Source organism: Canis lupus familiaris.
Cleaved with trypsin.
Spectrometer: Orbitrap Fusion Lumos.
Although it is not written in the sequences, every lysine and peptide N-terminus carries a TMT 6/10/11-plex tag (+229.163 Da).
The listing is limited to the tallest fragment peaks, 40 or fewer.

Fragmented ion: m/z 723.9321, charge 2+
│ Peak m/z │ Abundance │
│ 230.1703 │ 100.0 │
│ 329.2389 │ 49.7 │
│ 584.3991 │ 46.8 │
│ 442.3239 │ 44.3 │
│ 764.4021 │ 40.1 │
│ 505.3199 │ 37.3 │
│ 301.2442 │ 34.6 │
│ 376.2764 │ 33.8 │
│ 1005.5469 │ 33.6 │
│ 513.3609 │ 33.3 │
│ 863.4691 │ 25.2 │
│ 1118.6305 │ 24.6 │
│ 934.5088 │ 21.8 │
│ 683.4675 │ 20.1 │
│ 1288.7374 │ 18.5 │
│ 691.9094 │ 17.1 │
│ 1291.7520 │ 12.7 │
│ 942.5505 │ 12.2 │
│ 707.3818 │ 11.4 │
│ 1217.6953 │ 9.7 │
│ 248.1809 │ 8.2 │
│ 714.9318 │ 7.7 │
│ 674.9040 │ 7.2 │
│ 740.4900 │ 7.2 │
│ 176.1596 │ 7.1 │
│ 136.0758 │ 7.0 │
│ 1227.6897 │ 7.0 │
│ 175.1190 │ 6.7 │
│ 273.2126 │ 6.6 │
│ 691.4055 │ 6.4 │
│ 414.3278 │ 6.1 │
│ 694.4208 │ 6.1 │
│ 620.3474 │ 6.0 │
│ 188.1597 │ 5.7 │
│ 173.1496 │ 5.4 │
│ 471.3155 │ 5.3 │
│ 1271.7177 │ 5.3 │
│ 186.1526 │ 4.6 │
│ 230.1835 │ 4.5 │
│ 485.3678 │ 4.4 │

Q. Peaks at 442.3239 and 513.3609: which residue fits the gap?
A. Between the peaks lies a gap of 71.0370, matching alanine (A), for which the residue mass is 71.0371.

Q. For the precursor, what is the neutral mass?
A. (m/z − 1.00728) × 2 = 1445.850 Da.

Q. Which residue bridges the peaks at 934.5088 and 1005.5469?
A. The gap amounts to 71.0381; the matching residue is alanine (A) at residue mass 71.0371.

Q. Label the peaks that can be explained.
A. y1 +K (376.28) | y2 +E (505.32) | y3 +D (620.35) | y4 +S (707.38) | y5 +G (764.40) | y6 +V (863.47) | y7 +A (934.51) | y8 +A (1005.55) | y9 +I (1118.63) | b1 +V (329.24) | b2 +I (442.32) | b3 +A (513.36) | b4 +A (584.40) | b5 +V (683.47) | b6 +G (740.49) | b8 +SD (942.55) | a1 (301.24) | a2 (414.33) | a3 (485.37) | p-H2O^2 (714.93) | tag ion (230.17)

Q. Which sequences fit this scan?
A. VIAAVGSDEK
How sure: 0.99

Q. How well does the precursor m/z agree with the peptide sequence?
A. The deviation from the calculated m/z of 723.9320 is +0.1 ppm.

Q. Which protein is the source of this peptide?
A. Enoyl reductase (ER) domain-containing protein (LOC610994, A0A8C0QPK6), residues 217 to 226.

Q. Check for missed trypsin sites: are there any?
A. No missed sites.